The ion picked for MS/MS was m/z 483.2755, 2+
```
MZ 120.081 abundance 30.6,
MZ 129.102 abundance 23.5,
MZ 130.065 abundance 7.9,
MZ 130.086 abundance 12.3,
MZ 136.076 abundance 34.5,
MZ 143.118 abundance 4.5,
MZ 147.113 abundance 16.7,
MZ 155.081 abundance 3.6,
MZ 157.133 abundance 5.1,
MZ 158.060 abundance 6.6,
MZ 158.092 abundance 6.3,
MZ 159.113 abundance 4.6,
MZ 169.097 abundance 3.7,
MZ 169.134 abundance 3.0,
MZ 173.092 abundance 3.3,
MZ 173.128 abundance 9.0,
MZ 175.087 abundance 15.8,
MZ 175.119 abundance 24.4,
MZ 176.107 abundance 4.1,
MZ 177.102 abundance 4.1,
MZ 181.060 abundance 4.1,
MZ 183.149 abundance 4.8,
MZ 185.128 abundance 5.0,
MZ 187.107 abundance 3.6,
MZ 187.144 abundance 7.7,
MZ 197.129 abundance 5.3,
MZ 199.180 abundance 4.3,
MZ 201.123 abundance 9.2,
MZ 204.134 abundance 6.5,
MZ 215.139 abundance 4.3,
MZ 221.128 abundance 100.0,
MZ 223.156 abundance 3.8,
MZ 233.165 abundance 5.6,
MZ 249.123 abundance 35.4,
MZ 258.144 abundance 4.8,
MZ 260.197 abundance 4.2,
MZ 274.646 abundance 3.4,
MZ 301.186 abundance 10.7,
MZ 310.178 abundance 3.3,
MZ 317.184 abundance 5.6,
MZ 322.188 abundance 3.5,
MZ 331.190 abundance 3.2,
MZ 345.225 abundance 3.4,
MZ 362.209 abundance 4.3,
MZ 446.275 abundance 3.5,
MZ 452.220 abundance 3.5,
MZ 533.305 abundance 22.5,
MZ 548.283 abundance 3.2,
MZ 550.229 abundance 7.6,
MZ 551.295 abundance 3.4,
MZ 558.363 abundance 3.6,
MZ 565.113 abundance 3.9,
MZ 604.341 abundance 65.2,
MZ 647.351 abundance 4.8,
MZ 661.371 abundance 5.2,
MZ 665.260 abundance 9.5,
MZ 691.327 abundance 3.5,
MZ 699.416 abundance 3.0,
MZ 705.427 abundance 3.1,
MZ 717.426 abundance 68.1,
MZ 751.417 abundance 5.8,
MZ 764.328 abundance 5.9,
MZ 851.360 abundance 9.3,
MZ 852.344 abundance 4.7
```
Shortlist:
- TFIASTGIR 0.99
PTMs: none
Theoretical neutral mass: 964.5342 Da
Share of listed intensity explained: 53%
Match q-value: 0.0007
Neutral mass: 964.536 Da
Residues the ladder does not order: T1-F2, G7-I8
Labelled peaks: 120.081 (imm(F)) | 157.133 (int. IA-CO) | 158.092 (y1-NH3) | 175.119 (y1) | 185.128 (int. IA) | 221.128 (a2) | 249.123 (b2) | 345.225 (y3) | 362.209 (b3) | 446.275 (y4) | 533.305 (y5) | 604.341 (y6) | 699.416 (y7-H2O) | 717.426 (y7)

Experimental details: Protein cleavage by trypsin. Data were collected with HCD fragmentation on Q Exactive HF.